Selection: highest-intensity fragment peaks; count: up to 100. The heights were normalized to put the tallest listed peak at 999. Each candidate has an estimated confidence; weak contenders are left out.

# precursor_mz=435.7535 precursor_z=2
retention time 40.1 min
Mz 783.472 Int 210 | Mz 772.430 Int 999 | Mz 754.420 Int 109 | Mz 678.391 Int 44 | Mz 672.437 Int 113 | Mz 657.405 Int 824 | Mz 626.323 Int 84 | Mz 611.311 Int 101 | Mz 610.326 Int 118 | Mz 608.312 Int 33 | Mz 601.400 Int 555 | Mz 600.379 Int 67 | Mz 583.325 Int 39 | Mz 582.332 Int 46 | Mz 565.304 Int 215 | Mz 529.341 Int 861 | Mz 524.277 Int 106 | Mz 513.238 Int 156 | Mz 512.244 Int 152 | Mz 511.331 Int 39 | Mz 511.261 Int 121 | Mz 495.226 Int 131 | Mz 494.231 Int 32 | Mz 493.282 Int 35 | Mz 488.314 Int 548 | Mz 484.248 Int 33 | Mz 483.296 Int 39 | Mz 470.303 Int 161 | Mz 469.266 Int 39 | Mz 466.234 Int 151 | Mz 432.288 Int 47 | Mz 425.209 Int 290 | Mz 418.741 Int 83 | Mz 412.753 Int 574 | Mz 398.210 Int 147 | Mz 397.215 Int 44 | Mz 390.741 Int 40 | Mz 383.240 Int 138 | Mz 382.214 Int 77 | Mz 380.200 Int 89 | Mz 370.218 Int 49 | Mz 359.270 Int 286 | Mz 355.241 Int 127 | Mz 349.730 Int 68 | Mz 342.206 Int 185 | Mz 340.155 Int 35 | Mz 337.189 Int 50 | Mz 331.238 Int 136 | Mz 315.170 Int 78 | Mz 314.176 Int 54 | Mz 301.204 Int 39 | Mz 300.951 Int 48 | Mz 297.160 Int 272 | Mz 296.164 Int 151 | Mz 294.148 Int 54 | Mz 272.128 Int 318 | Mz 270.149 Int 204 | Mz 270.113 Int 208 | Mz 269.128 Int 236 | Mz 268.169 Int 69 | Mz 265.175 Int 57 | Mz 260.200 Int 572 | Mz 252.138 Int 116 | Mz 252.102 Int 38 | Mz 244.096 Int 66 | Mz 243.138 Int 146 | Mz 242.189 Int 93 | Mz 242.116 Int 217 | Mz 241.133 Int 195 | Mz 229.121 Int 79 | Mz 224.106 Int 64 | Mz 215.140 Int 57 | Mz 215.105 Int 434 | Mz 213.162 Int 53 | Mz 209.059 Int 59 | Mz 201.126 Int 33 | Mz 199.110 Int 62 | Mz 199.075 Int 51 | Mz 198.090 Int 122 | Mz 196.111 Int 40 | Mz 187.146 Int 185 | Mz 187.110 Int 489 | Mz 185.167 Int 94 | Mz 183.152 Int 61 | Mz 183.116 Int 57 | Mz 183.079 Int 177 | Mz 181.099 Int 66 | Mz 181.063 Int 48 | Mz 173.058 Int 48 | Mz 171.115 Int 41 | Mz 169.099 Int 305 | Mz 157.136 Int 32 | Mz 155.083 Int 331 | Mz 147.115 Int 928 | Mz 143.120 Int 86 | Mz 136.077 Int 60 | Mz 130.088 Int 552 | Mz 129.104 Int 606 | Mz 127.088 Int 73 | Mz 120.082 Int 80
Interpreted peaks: 129.104 y1-H2O, 130.088 y1-NH3, 147.115 y1, 181.063 b2-H2O, 199.075 b2, 242.116 a3, 242.189 y2-H2O, 252.102 b3-H2O, 260.200 y2, 270.113 b3, 296.164 AIE-H2O internal, 301.204 y5++, 314.176 AIE internal, 342.206 IEV internal, 359.270 y3, 470.303 y4-H2O, 484.248 a5, 488.314 y4, 494.231 b5-H2O, 512.244 b5, 601.400 y5, 611.311 b6, 672.437 y6
Suggested sequence: N[-17.0265]TAIEVLK
Probability: 75%
Next best: other - 25%
Measured neutral mass: 869.492 Da

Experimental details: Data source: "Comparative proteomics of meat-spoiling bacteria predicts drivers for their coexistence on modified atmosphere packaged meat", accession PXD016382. The peptides come from proteins digested with trypsin. Peptides were fragmented with HCD and the spectra were recorded on Q Exactive HF-X.